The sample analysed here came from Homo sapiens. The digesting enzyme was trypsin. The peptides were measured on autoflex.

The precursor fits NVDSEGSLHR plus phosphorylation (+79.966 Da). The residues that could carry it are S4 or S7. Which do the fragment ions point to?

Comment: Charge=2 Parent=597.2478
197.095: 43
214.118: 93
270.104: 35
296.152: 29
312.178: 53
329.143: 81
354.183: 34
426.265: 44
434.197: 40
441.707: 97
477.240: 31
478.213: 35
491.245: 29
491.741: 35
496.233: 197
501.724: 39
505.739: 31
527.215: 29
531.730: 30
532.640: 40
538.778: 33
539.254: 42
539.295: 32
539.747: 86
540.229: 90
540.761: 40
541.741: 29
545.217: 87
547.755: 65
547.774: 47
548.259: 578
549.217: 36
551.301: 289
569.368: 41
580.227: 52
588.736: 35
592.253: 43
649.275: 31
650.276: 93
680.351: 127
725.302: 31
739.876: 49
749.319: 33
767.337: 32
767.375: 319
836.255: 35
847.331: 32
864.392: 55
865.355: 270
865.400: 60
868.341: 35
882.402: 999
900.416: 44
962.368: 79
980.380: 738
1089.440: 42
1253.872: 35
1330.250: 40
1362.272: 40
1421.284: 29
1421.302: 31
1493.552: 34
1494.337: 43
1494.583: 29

It sits on S7: NVDSEGS(ph)LHR. When tested against b5 at 545.217, y4 at 592.253 and y5 at 649.275, the placement at S7 holds and the placement at S4 does not.

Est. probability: 99%
Annotated peaks: b2-NH3 197.095, b2 214.118, y2 312.178, b3 329.143, y8-H3PO4^2 441.707, y9-H3PO4^2 491.245, b5-H2O 527.215, y9^2 540.229, b5 545.217, p-H3PO4^2 548.259, y5-H3PO4 551.301, p-NH3^2 588.736, y4 592.253, y5 649.275, y6-H3PO4 680.351, y7-H3PO4 767.375, y7-H2O 847.331, y7 865.355, y8-H3PO4 882.402, y8-H2O 962.368, y8 980.380